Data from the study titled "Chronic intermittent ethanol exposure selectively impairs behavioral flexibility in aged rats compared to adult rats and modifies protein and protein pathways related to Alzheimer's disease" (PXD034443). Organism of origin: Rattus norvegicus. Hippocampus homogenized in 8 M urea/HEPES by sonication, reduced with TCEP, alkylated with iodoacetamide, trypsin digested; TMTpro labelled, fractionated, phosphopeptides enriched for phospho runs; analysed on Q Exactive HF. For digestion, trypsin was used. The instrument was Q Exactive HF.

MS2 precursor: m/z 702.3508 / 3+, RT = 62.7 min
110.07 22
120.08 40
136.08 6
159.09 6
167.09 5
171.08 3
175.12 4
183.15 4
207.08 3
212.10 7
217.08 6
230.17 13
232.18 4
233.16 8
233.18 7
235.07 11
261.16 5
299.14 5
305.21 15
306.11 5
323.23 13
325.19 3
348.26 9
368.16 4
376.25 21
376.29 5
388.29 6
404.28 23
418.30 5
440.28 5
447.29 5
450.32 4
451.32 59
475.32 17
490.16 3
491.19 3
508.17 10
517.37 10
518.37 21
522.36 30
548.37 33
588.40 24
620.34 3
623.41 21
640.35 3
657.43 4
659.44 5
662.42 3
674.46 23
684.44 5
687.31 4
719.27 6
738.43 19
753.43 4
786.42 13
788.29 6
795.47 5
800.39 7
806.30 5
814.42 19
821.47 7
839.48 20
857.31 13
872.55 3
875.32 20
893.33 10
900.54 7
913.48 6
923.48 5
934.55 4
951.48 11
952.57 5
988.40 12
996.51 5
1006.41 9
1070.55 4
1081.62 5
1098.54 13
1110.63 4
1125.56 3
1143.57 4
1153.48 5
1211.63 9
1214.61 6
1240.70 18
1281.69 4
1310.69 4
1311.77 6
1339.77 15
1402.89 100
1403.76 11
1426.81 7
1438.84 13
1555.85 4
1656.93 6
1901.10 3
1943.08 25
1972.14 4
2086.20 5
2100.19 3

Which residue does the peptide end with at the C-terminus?
Lysine, written K.

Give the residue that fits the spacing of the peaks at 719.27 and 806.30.
The residue mass of serine (S) is 87.03, which matches the gap of 87.03.

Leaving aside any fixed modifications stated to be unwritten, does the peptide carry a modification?
Yes, namely oxidation on M1 and a TMTpro tag on K17.

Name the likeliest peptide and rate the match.
M[Oxidation]SASDPNSSIFLTDTAK[TMTpro]
Confidence in the match: 99%

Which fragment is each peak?
y1	451.32
immonium F	120.08
y2	522.36
y3	623.41
y5	839.48
b9-H2O	875.32
y4	738.43
whole tag	305.21
b10-H2O	988.40
b2	235.07
b5	508.17
b9	893.33
b10	1006.41
y5-H2O	821.47
b8-H2O	788.29
b7	719.27
PNS internal	299.14
b3	306.11
y6	952.57
b8	806.30
y7-H2O	1081.62
b11	1153.48
y6-H2O	934.55
b2-CH4SO	171.08
b5-H2O	490.16
a2	207.08

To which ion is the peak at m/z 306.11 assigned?
The m/z 306.11 peak is b3, meaning the first 3 residues (MSA), charge 1+.

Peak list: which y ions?
y1, y2, y3, y4, y5 and y6.